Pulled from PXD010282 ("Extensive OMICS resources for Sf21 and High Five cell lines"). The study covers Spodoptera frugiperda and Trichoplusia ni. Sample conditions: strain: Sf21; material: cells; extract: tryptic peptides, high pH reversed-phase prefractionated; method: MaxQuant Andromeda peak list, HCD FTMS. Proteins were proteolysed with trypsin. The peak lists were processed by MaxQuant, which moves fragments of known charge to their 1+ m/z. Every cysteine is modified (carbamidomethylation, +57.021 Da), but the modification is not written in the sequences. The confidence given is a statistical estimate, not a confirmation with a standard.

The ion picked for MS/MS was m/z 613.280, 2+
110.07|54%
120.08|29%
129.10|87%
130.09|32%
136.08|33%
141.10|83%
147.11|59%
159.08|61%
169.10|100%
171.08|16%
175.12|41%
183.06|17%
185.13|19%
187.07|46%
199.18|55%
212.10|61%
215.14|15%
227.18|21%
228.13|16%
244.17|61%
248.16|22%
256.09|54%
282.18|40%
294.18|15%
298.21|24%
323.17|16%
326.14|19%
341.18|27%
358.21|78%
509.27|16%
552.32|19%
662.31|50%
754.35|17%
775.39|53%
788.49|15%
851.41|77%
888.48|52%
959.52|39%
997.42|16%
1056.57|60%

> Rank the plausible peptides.
DASTPNMSQFK
Estimated confidence: near certain, 99%

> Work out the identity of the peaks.
y1 147.11 | y2 294.18 | y4 509.27 | y6 754.35 | y7 851.41 | b2 187.07 | y1-H2O 129.10 | y1-NH3 130.09 | b3-H2O 256.09 | a2 159.08 | imm(F) 120.08

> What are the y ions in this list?
y1, y2, y4, y6 and y7.